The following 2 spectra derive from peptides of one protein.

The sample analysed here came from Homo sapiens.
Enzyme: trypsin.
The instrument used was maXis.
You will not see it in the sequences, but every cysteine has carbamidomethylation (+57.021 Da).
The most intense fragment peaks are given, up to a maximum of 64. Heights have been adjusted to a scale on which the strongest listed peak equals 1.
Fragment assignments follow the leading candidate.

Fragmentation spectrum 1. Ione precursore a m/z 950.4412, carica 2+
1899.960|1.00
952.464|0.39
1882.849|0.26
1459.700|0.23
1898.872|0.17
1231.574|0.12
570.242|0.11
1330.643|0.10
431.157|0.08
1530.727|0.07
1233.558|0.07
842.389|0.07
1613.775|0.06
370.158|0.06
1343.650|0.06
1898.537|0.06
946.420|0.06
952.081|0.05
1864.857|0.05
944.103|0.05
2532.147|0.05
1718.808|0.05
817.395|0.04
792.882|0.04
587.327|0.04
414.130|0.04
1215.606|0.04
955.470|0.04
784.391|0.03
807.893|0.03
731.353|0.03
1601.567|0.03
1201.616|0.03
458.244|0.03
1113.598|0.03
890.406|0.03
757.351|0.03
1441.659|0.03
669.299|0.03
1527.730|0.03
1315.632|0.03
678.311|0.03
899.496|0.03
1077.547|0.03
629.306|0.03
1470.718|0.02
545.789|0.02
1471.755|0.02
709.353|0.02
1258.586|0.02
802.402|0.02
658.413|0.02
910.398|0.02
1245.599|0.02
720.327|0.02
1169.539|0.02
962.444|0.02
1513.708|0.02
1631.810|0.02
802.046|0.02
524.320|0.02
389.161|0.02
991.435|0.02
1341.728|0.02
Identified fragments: y3 = 370.158; y5 = 570.242; y8 = 946.420; y14^2 = 792.882; b3 = 431.157; b10 = 1231.574; b11 = 1330.643; b12 = 1459.700; b13 = 1530.727; b15 = 1718.808; y10-H2O = 1169.539; b13-NH3 = 1513.708; b13-NH3^2 = 757.351; b14-H2O = 1613.775; int. PGKQL = 524.320
Peptide call: WEDPGKQLYNVEATSY [99%]

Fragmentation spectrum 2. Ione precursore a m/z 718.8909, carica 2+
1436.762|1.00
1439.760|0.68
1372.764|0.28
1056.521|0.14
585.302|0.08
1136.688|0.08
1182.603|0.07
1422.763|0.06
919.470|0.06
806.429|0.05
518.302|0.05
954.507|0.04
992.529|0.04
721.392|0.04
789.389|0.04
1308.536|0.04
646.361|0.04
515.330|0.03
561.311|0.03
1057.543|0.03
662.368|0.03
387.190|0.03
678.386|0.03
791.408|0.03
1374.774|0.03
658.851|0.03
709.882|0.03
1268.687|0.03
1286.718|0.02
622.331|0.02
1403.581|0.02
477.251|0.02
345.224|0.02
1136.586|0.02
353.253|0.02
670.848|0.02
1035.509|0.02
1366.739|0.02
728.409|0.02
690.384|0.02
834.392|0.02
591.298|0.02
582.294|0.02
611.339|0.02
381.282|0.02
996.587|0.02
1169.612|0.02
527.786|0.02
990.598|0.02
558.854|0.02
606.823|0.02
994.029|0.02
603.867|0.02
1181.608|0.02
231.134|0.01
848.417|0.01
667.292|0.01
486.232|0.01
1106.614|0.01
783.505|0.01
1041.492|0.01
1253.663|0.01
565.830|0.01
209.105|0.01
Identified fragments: y3 = 345.224; y5 = 515.330; y6 = 662.368; y7 = 791.408; y8 = 919.470; y9 = 1056.521; y10 = 1169.612; y10^2 = 585.302; y11 = 1268.687; b5 = 518.302; b6 = 646.361; b9 = 1035.509; y9-CH4SO = 992.529; prec-H2O^2 = 709.882; prec = 1436.762
Peptide call: APVIHQEM[Oxidation]IGGLR [99%]

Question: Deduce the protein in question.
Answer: Complement C3 (C3, P01024).